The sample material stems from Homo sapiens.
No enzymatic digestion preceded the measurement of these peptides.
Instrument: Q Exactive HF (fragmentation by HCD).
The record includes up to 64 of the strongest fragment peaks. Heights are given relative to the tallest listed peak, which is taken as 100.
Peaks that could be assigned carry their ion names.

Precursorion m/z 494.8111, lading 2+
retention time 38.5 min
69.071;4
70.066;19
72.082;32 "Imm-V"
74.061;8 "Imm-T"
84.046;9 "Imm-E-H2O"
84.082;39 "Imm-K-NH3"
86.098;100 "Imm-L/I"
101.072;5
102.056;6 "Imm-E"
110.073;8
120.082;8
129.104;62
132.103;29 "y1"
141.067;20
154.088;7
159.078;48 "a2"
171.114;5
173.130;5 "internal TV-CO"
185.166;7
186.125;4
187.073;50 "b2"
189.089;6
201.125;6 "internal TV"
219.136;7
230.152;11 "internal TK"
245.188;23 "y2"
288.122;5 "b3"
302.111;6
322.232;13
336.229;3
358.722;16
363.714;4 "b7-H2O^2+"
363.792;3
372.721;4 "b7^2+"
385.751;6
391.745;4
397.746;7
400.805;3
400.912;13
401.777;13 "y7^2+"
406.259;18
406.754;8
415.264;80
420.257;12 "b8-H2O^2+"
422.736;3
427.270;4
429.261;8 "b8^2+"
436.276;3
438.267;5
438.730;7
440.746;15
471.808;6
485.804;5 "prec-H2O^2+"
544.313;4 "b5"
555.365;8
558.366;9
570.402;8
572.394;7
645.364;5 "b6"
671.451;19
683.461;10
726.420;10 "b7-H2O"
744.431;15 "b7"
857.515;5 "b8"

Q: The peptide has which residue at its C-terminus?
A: Leucine or isoleucine (L/I)

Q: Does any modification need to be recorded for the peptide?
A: No, none.

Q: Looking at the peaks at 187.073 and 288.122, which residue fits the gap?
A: The gap amounts to 101.049; the matching residue is threonine (T) at residue mass 101.048.

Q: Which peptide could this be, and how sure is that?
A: GETKKTVIL (probable, 95%)

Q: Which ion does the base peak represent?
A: Identity of m/z 86.098: Imm-L/I - the immonium ion of leucine or isoleucine.

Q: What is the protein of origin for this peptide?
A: Adhesion G-protein coupled receptor V1 (ADGRV1, Q8WXG9), residues 2649 to 2657.